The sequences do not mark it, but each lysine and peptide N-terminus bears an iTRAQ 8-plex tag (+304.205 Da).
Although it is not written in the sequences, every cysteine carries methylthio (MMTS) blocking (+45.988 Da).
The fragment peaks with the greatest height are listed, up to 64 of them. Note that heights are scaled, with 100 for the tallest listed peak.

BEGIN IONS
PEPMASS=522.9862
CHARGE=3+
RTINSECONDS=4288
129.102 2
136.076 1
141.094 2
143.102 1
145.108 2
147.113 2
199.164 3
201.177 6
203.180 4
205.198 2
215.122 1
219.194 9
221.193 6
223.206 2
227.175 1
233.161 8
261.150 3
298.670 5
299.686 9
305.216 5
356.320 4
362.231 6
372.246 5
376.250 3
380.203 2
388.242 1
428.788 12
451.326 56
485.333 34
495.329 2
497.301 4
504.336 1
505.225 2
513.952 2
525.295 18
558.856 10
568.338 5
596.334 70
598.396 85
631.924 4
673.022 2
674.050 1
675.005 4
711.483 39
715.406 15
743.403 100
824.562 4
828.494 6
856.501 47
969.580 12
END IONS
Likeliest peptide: GYAFILFK [secure, 99%]
Mods: only the fixed ones
Calculated mass: 1565.9431 Da
Precursor error: -4.0 ppm
Intensity explained: 77%
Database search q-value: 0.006
Precursor neutral mass: 1565.937 Da
Residues the ladder does not order: none
Ion assignments: 136.076: imm(Y); 227.175: internal IL; 299.686: y2(2+); 305.216: whole tag; 362.231: b1; 451.326: y1; 497.301: a2; 525.295: b2; 568.338: a3; 596.334: b3; 598.396: y2; 711.483: y3; 715.406: a4; 743.403: b4; 824.562: y4; 828.494: a5; 856.501: b5; 969.580: b6

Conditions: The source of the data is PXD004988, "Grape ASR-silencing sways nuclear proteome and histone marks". The sample was prepared from Vitis vinifera. The study examines how RNAi knockdown of the grape ASR gene VvMSA affects the nuclear proteome of embryogenic cells. Nuclear proteins from wild-type and VvMSA-RNAi cells, four biological replicates each, were split into three sequential extraction fractions. Each fraction set was compared by iTRAQ 8-plex after SCX peptide fractionation. Recorded for this sample: strain: 41B embryogenic cell line; material: nuclei of embryogenic suspension cells; medium: half-strength MS medium with glycerol, maltose and naphthoxyacetic acid; extract: NaCl fraction (nucleosolic proteins); itraq mix: wild type (4 channels) and VvMSA-RNAi (4 channels). The digest was prepared with trypsin. What were the spectra measured on? LTQ Orbitrap Velos.